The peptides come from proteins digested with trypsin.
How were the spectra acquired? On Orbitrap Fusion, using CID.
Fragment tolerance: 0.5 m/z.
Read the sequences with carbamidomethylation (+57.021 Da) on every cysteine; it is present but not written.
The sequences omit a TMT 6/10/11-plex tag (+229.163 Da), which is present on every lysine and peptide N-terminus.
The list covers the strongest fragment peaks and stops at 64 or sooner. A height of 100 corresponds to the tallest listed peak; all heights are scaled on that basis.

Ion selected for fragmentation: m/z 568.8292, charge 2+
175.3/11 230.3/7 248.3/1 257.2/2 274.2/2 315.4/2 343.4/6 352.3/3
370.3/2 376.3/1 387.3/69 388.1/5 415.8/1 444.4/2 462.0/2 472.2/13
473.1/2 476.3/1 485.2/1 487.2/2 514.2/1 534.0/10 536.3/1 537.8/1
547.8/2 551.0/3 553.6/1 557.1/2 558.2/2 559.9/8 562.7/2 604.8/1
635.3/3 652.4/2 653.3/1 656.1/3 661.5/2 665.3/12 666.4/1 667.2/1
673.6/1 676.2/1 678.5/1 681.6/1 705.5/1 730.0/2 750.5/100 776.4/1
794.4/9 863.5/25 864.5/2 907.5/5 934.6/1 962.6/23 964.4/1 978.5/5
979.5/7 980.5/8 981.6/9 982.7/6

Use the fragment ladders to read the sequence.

For precursor m/z 568.8292 and charge 2+: neutral mass 1135.644 Da.

From a start of water plus a proton (19.018), the y ions read from the C-terminal end:
y1 175.3: +156.3 = R
y3 387.3: +212.0 = a gap that could be D + P, or L/I + V
y5 665.3: +278.0 = a gap that could be D + Y, or F + M, or M + M(+15.99)
y6 794.4: +129.1 = E
Gap from the last y ion to MH+: 342.3 = L/I with the terminal +229.16

b series, N-terminal end first, starting from the mass of a proton (1.007):
b1 343.4: +342.4 = L/I with the terminal +229.16
b2 472.2: +128.8 = E
b3 635.3: +163.1 = Y
b4 750.5: +115.2 = D
b5 863.5: +113.0 = L/I
b6 962.6: +99.1 = V
Going from the last b ion to the whole peptide (MH+ minus water): 156.0 = R

The peptide comes out as LEYDLVR, calculated mass 1135.644 Da. The mass differences alone cannot distinguish L from I.

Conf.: very high
Fragment ions:
- y1, 175.3
- a1, 315.4
- b1, 343.4
- y3-NH3, 370.3
- y3, 387.3
- y3 iso1, 388.1
- a2, 444.4
- b2, 472.2
- b2 iso1, 473.1
- p-H2O 2+, 559.9
- b3, 635.3
- y5, 665.3
- y5 iso1, 666.4
- b4, 750.5
- y6, 794.4
- b5, 863.5
- b5 iso1, 864.5
- b6, 962.6